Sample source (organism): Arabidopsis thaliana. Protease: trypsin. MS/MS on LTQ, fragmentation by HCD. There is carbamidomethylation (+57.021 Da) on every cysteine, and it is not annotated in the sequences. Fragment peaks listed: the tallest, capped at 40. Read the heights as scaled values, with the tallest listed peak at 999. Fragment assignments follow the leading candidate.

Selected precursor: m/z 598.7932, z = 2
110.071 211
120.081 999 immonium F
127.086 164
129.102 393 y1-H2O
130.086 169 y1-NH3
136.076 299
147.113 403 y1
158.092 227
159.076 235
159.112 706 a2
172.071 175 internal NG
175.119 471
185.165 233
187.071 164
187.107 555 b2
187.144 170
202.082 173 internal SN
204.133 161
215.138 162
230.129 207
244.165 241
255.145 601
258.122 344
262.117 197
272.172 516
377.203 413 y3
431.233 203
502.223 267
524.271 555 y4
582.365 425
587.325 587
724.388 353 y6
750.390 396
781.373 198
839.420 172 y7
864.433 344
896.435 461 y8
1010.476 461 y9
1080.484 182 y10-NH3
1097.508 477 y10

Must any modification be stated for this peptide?
The answer is no.

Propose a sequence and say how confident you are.
VSNGDSIFTEK
Assignment confidence: 99%
Other contenders: none in contention